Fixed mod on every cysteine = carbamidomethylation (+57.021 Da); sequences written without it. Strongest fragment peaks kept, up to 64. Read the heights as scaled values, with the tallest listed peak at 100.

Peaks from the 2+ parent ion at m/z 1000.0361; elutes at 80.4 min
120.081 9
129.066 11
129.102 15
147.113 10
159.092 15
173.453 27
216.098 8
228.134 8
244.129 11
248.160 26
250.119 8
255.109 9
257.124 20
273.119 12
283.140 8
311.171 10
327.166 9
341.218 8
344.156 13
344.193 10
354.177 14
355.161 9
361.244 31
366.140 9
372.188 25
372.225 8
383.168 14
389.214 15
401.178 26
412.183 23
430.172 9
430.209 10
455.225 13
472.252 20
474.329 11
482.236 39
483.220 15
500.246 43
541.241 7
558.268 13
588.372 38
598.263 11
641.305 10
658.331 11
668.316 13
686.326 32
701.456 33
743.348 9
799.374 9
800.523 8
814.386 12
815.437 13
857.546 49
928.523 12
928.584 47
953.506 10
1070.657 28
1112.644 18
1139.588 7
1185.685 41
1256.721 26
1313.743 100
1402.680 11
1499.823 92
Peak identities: y14 = 1313.743 | y15 = 1499.823 | y8 = 857.546 | y9 = 928.584 | b6 = 500.246 | y12 = 1185.685 | b6-H2O = 482.236 | y5 = 588.372 | y6 = 701.456 | b7 = 686.326 | y3 = 361.244 | y11 = 1070.657 | b5 = 401.178 | y13 = 1256.721 | y2 = 248.160 | internal-QSGV = 372.188 | b3 = 257.124 | a6 = 472.252 | y1-H2O = 129.102 | W immonium = 159.092 | b6-NH3 = 483.220 | b5-H2O = 383.168 | b7-H2O = 668.316 | b4 = 344.156 | b9 = 814.386 | internal-QSG = 273.119 | internal-SGV = 244.129 | a7 = 658.331 | y4 = 474.329 | b2 = 129.066 | y1 = 147.113 | internal-SGVW = 430.209 | internal-WGAD = 430.172 | internal-QSG-H2O = 255.109 | b8 = 743.348 | internal-INI = 341.218 | y7 = 800.523 | internal-QS = 216.098 | internal-IN = 228.134
Shortlist:
1. GAQSGVWGADAAAGVINIITK, 0.99
Molecular formula: C88H143N25O28
Calculated monoisotopic mass: 1998.0534 Da
Matched intensity: 76%
Bonds covered: 18 of 20
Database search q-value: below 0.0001
Organism: Sulfurospirillum multivorans
Residues the ladder does not order: G1-A2

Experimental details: Species in the dataset: Sulfurospirillum multivorans and Sulfurospirillum cavolei NBRC 109482. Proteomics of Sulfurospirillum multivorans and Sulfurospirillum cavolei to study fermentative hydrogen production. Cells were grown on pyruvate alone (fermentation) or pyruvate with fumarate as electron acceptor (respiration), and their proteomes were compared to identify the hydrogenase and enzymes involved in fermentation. Sample conditions: material: cells; extract: crude extract, short SDS gel cleanup. For digestion, trypsin was used. Acquisition details: instrument Orbitrap Fusion, fragmentation HCD.